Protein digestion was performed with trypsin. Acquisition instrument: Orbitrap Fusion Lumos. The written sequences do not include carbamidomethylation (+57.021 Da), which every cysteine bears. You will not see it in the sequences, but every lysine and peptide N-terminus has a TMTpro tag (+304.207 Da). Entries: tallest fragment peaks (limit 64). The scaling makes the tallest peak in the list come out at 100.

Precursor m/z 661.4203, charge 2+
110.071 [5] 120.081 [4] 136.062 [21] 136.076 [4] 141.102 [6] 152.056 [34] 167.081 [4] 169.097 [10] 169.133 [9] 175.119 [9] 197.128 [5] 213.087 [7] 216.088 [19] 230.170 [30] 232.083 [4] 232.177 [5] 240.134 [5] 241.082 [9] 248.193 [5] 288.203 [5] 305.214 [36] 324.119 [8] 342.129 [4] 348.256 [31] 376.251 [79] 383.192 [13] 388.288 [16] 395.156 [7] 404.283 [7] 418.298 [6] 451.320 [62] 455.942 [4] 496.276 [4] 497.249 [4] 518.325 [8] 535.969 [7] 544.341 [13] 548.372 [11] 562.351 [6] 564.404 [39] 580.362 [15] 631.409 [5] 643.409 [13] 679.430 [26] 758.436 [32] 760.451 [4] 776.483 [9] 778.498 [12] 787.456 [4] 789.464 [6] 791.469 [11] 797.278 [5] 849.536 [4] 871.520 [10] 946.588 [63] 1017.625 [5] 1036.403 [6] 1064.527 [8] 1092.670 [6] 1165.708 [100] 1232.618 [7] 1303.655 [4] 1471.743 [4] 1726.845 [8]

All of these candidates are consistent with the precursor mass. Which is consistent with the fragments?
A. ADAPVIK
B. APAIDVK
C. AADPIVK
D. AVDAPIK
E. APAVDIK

Answer: E, APAVDIK. Matching the b and y ions to the spectrum gives 6 for A, 7 for B, 4 for C, 6 for D and 11 for E.

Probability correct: 99%
Peak annotations: 141.10 (int. PA-CO) | 169.10 (int. PA) | 305.21 (intact tag) | 348.26 (a1) | 376.25 (b1) | 383.19 (int. PAVD) | 451.32 (y1) | 496.28 (int. PAVDI) | 544.34 (b3) | 564.40 (y2) | 643.41 (b4) | 679.43 (y3) | 758.44 (b5) | 778.50 (y4) | 849.54 (y5) | 871.52 (b6) | 946.59 (y6)